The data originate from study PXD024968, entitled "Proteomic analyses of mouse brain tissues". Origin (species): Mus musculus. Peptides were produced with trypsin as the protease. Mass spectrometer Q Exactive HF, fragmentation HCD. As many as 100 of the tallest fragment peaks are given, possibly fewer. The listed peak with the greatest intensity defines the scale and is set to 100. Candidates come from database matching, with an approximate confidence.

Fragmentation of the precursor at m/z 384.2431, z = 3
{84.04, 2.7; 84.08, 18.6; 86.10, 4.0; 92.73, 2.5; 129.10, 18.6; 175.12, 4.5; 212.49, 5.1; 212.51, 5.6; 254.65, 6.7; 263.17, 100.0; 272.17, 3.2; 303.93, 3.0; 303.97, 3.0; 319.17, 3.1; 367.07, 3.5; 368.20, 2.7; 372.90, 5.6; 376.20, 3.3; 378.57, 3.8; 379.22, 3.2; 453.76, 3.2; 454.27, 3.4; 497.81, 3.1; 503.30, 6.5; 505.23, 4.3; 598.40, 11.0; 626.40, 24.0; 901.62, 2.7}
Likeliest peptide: KVIREPRPR 85%
PTMs: none | Molecular formula: C50H91N19O12 | Calculated monoisotopic mass: 1149.7095 Da | Precursor error: -1.7 ppm | Matched intensity: 73% | Bond coverage: 3 of 8 | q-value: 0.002 | Protein match: Fatty acid synthase (Fasn, P19096) | Neutral mass: 1149.707 Da | Residues the ladder does not order: K1-E5, P6-R7
Matched peaks: 175.12 is y1, 272.17 is y2, 263.17 is y4²⁺, 626.40 is b5, 254.65 is y4-NH3²⁺, 319.17 is y5-NH3²⁺, 453.76 is y7-NH3²⁺, 503.30 is y8-NH3²⁺, 598.40 is a5, 378.57 is prec-NH3³⁺, 84.04 is imm E-H2O, 84.08 is imm K-NH3, 86.10 is imm L/I